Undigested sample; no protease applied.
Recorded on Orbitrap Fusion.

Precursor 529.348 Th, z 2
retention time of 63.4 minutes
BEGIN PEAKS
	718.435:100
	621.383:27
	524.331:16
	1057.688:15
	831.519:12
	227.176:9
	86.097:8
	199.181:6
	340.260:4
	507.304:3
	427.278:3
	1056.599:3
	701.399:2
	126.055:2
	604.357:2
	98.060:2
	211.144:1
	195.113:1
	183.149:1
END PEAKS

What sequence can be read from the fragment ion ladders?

The precursor m/z of 529.348 at charge 2+ translates to a neutral mass of 1056.681 Da.

y series, read from the C-terminus, starting from water plus a proton (19.018):
y ion 427.278: +408.260 = a stretch that the mass alone does not identify
y ion 524.331: +97.053 = P
y ion 621.383: +97.052 = P
y ion 718.435: +97.052 = P
y ion 831.519: +113.084 = L/I
From the last y ion to the whole peptide (MH+): 226.17 = possibly L/I + L/I

b series from the N-terminal end, starting value H+ (1.007):
b2 227.176: +226.169 = possibly L/I + L/I
b3 340.260: +113.084 = L/I

That gives [226.169]LPPP[408.260]; these steps do not settle the rest. Each L may be isoleucine.

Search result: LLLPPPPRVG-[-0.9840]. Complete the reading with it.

226.169: LL, 226.168 by calculation
408.260: PRVG-[-0.9840], 408.260 by calculation
Its calculated mass is 1056.681 Da, and the precursor gives 1056.681.

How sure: 99%
Peaks accounted for:
ion	m/z
imm L/I	86.10
int LP-CO	183.15
int PP	195.11
a2	199.18
int LP	211.14
b2	227.18
b3	340.26
y4	427.28
y5-NH3	507.30
y5	524.33
y6-NH3	604.36
y6	621.38
y7	718.44
y8	831.52
precursor	1057.69